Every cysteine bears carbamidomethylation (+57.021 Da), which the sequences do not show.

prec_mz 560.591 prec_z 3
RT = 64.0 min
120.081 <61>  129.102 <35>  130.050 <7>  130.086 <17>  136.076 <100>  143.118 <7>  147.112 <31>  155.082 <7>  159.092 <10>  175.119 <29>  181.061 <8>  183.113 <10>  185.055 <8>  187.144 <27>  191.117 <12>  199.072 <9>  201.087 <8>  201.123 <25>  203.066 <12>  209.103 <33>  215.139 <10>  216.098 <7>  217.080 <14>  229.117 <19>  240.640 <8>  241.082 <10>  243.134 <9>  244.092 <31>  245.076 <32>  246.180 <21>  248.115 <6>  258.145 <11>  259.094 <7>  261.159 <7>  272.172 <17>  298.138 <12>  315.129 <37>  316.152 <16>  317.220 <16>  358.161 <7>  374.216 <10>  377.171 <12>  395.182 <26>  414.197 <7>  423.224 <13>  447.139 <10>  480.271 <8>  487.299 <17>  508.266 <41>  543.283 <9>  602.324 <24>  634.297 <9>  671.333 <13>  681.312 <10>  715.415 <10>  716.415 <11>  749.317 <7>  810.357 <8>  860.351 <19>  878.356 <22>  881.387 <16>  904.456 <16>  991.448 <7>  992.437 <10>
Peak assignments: 120.081 = imm(F), 129.102 = y_1-H2O, 130.086 = y_1-NH3, 136.076 = imm(Y), 147.112 = y_1, 159.092 = imm(W), 209.103 = b_2, 258.145 = y_2-H2O, 377.171 = b_3-H2O, 395.182 = b_3, 423.224 = y_3, 480.271 = a_4, 508.266 = b_4, 634.297 = y_10-H2O^2+, 671.333 = b_5, 681.312 = y_5, 810.357 = y_6, 881.387 = y_7
Interpretation: HAWLYQAEEEFEK, probability 99%
PTMs: none
Elemental formula: C78H106N18O24
Calculated mass: 1678.7627 Da
Share of listed intensity explained: 42%
Bonds covered: 9 of 12
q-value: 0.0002
From protein: Splicing factor ESS-2 homolog (Ess2, O70279)
Species: Mus musculus
Precursor neutral mass: 1678.751 Da
Residues the ladder does not order: H1-A2, F11-E12

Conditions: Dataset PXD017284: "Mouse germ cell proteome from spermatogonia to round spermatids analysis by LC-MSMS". Sample source (organism): Mus musculus. Protease: trypsin. MS2 spectra: HCD, acquired on Q Exactive HF.